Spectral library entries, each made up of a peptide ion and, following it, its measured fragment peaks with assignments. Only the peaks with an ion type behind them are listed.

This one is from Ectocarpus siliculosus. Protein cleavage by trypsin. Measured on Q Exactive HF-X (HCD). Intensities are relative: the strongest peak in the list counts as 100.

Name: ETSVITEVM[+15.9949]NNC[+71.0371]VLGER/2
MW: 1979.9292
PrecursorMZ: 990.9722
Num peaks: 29
175.119 34 y1
213.088 14 b2-H2O
231.097 19 b2
300.120 63 b3-H2O
318.130 30 b3
361.184 76 y3
389.205 15 a4
399.188 89 b4-H2O
417.199 42 b4
474.268 57 y4
512.273 24 b5-H2O
530.283 13 b5
573.340 16 y5
613.321 16 b6-H2O
742.359 11 b7-H2O
747.383 21 y6
861.426 22 y7
975.470 45 y8
1058.505 36 y9-CH4SO
1122.505 62 y9
1157.574 34 y10-CH4SO
1221.572 54 y10
1286.623 24 y11-CH4SO
1350.617 40 y11
1387.664 59 y12-CH4SO
1434.639 12 y12-NH3
1451.664 100 y12
1500.744 25 y13-CH4SO
1564.751 35 y13
Reliability: 90%

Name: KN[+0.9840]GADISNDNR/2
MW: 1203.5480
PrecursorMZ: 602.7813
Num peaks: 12
84.082 100 imm. K-NH3
101.108 13 a1
175.119 28 y1
226.119 14 b2-H2O
244.130 18 b2
289.160 42 y2
593.778 14 precursor-H2O²⁺
594.272 23 precursor-NH3²⁺
605.262 15 y5
718.353 17 y6
961.437 29 y9
1076.462 41 y10
Reliability: 99%

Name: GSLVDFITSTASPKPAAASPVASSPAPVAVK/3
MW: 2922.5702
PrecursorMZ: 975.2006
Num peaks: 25
226.155 29 int PK
240.134 59 b3-H2O
258.144 34 b3
268.165 27 int PVA
317.217 23 y3
513.340 47 y5
561.829 31 y12²⁺
601.292 20 b6-H2O
619.308 22 b6
681.432 77 y7
732.392 23 b7
768.473 29 y8
855.494 67 y9
901.486 21 b19²⁺
926.532 81 y10
1002.555 22 y22²⁺
1046.073 33 y23²⁺
1096.595 63 y24²⁺
1122.652 100 y12
1153.161 21 y25²⁺
1209.679 27 y13
1284.179 31 y27²⁺
1284.689 56 y27²⁺ isotope
1519.855 28 y17
1801.941 35 b19
Reliability: 99%